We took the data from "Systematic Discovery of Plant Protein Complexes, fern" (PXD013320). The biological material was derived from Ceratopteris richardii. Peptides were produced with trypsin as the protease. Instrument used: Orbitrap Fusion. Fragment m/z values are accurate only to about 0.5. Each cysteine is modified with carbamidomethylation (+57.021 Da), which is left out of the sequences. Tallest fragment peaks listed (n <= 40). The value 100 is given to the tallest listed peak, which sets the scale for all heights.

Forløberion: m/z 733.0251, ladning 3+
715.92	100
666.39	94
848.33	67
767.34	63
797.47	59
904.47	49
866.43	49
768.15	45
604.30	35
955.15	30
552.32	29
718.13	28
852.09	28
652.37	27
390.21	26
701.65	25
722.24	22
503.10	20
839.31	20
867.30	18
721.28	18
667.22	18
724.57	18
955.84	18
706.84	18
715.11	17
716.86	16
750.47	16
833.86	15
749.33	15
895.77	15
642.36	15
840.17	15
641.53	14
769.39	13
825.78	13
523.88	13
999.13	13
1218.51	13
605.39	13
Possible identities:
1. KQDEDWLMGDIVYTLTNR (confidence 0.99)
Mods: none; Elemental formula: C96H149N25O32S; Calculated monoisotopic mass: 2196.0521 Da; Error: +0.6 ppm; Source protein: 1,4-alpha-glucan branching enzyme (KP509_17G017100, A0A8T2SVY4); Protein positions: 580-597; Order not fixed by the main ion series: K1-M8, N17-R18
Explained peaks: y3 (390.21), b8^2 (523.88), b9^2 (552.32), y5 (604.30), y5 13C (605.39), b11^2 (666.39), b12-18^2 (706.84), b12^2 (715.92), y6-18 (749.33), y6 (767.34), b13^2 (797.47), b14^2 (848.33), y7 (866.43), y7 13C (867.30), b15^2 (904.47), b16^2 (955.15), b10 (1218.51)